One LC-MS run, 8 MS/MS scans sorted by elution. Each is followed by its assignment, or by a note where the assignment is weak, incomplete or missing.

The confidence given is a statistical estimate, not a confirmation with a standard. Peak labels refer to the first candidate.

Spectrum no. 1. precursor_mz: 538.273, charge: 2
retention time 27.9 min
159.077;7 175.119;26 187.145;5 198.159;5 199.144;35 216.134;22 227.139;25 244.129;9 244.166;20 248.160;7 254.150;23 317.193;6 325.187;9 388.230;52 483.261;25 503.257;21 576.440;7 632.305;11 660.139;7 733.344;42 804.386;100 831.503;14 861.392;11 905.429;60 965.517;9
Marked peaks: -
Best hit: not identified

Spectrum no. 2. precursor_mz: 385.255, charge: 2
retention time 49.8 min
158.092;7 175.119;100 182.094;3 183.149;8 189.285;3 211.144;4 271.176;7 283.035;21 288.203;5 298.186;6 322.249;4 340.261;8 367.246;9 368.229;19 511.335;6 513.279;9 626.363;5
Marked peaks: -
Best hit: no reliable match

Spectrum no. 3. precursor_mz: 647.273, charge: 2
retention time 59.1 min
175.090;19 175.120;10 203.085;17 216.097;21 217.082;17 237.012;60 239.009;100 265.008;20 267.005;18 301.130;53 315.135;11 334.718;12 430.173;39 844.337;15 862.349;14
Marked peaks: 301.130 [b2+ +YH], 430.173 [b3+ +E], 862.349 [b7+], 216.097 [y2-H2O+], 217.082 [y2-NH3+], 844.337 [b7-H2O+]
Best hit: YHEMDVSPTNT
ID confidence: likely

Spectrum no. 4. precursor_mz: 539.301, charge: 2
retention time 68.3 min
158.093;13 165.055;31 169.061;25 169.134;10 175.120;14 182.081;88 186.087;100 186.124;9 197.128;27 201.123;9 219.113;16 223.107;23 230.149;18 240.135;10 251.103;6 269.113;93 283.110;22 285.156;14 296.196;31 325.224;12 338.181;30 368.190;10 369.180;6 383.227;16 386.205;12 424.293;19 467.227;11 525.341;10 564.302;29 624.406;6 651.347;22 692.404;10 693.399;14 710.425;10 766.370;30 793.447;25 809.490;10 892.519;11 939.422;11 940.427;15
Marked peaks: 692.404 [y6+], 793.447 [y7+ +T], 892.519 [y8+ +V], 186.087 [b2+ +NA], 285.156 [b3+ +V], 386.205 [b4+ +T], 169.061 [b2-NH3+], 368.190 [b4-H2O+], 369.180 [b4-NH3+], 158.093 [a2+]
Best hit: NAVTAFLVDK
ID confidence: toss-up

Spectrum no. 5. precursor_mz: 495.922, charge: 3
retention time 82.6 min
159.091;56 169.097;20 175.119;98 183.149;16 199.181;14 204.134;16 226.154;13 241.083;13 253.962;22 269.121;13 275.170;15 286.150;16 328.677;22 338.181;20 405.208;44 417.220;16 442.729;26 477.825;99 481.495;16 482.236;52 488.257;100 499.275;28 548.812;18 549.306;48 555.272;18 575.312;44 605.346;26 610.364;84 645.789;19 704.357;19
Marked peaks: 175.119 [y1+ +R], 405.208 [y3+ +TE], 575.312 [y5+ +GL], 704.357 [y6+ +E], 226.154 [b2+ +KP], 286.150 [y2-H2O+], 169.097 [b3-NH3++]
Best hit: KPQDALEEGLTER
ID confidence: likely

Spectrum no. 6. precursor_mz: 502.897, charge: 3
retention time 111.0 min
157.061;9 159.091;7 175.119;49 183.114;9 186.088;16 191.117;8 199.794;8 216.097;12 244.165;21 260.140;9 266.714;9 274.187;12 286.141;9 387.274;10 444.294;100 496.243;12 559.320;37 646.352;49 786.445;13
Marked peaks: -
Best hit: no reliable match

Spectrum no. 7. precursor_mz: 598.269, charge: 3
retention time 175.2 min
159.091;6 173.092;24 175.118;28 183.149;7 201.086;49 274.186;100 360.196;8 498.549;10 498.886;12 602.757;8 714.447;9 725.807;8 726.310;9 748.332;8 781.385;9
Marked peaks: 175.118 [y1+ +R], 274.186 [y2+ +V]
Best hit: ESYNFAGADVNYGMVR
ID confidence: toss-up

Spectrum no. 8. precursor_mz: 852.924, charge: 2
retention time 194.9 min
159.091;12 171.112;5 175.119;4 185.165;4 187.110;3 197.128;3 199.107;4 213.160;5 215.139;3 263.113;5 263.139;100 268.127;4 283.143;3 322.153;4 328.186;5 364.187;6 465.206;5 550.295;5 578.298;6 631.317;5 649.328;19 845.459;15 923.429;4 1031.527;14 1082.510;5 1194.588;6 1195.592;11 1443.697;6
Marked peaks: -
Best hit: no confident match

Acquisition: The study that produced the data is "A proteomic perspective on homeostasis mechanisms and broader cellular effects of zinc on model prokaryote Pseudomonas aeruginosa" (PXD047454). The specimen is from Pseudomonas aeruginosa PAO1. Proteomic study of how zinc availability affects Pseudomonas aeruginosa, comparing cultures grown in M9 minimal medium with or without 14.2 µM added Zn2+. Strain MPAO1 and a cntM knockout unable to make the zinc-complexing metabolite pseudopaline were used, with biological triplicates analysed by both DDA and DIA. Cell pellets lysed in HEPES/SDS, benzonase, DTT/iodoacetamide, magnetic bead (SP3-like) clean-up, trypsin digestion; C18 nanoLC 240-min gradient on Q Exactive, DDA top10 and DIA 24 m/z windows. Conditions of this sample: material: cells; medium: M9 minimal medium; time: 16 h (mid-log phase). Cleavage enzyme: trypsin. Instrument | Q Exactive.